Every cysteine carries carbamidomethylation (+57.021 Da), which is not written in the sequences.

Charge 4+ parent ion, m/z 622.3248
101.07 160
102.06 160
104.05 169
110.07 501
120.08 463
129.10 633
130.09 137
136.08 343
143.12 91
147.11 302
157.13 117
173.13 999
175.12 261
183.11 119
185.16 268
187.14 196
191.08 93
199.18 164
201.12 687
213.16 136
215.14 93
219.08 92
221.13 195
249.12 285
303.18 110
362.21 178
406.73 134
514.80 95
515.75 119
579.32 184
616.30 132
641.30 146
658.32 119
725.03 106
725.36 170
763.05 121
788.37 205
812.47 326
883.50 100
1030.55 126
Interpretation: SLLSLSASHNQLSHTDLELHQR, 60%
Measured neutral mass: 2485.270 Da
Matched peaks:
ion	m/z
y1	175.12
y2	303.18
y17 3+	658.32
y19 3+	725.03
b2	201.12
b2-H2O	183.11
a2	173.13
Q immonium	101.07
E immonium	102.06
H immonium	110.07
y19 3+ isotope	725.36

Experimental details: Material from Homo sapiens was analysed. Sample details: strain: primary erythroid progenitor (CFU-E) cells; material: whole cell lysate; clinical group: healthy donor; treatment: unstimulated, growth factor deprived; method: label-free LC-MS/MS, Q Exactive. MS/MS fragmentation: HCD.